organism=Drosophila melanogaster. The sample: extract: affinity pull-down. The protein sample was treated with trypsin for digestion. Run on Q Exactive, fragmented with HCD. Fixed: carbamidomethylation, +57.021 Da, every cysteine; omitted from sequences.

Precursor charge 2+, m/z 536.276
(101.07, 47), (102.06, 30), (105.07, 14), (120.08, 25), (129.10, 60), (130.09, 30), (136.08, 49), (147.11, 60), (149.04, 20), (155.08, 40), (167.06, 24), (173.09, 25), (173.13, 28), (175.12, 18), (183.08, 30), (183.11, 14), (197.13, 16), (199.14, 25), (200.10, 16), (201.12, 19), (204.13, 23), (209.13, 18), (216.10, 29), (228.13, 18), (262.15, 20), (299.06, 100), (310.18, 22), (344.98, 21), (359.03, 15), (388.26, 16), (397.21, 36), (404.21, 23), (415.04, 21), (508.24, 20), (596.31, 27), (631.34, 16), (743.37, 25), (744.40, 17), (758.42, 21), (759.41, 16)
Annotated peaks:
* 147.11 = y1 +K
* 310.18 = y2 +Y
* 397.21 = y3 +S
* 596.31 = y5 +AQ
* 743.37 = y6 +F
* 201.12 = b2 +LS
* 129.10 = y1-H2O
* 130.09 = y1-NH3
* 508.24 = y4-NH3
* 183.11 = b2-H2O
* 173.13 = a2
* 101.07 = Imm-Q
* 120.08 = Imm-F
* 136.08 = Imm-Y
What it could be: {"LSQFAQSYK": 0.99}
Modified residues: none
Calculated mass: 1070.5397 Da
Bond coverage: 6 of 8
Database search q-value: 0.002
Protein: Adenylosuccinate lyase (Adsl, Q95SP9)